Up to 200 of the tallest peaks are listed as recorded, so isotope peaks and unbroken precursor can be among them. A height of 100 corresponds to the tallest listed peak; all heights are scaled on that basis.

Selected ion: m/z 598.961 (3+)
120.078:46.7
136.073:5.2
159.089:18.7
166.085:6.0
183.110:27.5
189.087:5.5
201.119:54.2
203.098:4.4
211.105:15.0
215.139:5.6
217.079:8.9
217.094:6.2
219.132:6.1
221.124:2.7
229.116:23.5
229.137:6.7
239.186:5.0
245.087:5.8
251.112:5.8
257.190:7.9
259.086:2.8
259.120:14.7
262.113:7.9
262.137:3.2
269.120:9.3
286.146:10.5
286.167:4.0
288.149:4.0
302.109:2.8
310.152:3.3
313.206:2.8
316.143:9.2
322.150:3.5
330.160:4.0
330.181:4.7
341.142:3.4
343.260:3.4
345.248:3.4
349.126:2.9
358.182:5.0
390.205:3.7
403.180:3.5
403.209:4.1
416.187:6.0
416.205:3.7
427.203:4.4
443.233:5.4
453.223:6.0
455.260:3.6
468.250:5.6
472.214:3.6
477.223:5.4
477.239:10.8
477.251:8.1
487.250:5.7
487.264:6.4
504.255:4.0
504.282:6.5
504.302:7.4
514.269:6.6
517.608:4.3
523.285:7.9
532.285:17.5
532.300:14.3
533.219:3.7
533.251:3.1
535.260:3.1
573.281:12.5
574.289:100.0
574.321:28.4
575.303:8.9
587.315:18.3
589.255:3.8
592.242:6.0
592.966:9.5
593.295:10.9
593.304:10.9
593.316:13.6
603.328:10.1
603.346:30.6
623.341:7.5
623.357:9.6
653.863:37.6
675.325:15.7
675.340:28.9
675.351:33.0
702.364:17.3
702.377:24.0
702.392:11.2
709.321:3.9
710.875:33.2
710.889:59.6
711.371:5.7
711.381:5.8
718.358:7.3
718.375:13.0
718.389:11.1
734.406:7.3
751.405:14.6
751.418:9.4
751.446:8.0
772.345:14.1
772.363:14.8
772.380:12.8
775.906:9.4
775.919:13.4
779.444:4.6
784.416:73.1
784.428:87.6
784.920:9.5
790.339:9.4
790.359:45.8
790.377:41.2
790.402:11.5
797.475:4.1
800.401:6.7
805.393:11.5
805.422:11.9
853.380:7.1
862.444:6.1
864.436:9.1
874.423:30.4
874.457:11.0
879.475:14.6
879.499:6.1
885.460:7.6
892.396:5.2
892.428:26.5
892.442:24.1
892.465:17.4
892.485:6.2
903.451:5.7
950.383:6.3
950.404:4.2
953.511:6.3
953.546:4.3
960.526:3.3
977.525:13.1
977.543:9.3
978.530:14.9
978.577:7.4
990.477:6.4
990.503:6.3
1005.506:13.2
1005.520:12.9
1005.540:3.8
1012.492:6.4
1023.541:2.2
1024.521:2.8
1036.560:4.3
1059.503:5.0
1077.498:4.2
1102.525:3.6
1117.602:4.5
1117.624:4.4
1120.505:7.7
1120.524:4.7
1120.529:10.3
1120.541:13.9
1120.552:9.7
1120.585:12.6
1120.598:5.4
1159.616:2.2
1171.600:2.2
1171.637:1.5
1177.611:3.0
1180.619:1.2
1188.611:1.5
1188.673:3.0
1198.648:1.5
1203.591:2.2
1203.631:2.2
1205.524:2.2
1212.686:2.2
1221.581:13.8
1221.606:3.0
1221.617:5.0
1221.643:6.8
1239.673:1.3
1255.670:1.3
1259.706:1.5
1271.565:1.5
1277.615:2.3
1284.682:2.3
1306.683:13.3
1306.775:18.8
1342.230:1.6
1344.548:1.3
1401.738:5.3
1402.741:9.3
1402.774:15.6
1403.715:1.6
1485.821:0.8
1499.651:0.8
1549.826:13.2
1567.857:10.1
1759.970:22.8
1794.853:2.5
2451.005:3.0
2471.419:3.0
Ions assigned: 120.078 imm. F | 159.089 imm. W | 269.120 b2-NH3 | 286.146 b2 | 288.149 internal SSL | 316.143 internal SLD | 330.160 internal LDT | 390.205 y3 | 403.180 internal SSLD | 403.209 b6++ | 416.187 b3-NH3 | 477.239 y4 | 514.269 b4-H2O | 532.285 b4 | 574.289 y5 | 592.966 precursor-H2O+++ | 593.295 precursor-H2O+++ 13C | 593.304 precursor-H2O+++ 13C | 675.340 y6 | 718.375 b5 | 772.363 y7-H2O | 790.377 y7 | 805.393 b6 | 864.436 a7 | 874.423 b7-H2O | 892.428 b7 | 903.451 y8 | 977.525 a8 | 978.530 a8 13C | 990.477 y9 | 1005.520 b8 | 1059.503 y10-H2O | 1077.498 y10 | 1102.525 b9-H2O | 1120.541 b9 | 1203.591 b10-H2O | 1221.581 b10 | 1794.853 precursor
Matches:
- ERFVWSSLDTPSQRS (prob. 99%)
Elemental formula: C78H119N23O26
Share of listed intensity explained: 26%
Organism: Homo sapiens
Residues whose order the peaks leave open: E1-R2, F3-V4, Q13-S15

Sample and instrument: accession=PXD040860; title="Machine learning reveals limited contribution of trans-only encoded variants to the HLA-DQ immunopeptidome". This one is from Homo sapiens. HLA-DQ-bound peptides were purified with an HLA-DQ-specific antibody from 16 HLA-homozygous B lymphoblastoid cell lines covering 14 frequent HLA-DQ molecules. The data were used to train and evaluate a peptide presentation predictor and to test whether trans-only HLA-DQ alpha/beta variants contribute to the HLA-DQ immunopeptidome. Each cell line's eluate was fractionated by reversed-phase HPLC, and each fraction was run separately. Note that the peptides were measured with no protease digestion. Spectra were acquired on TripleTOF 5600.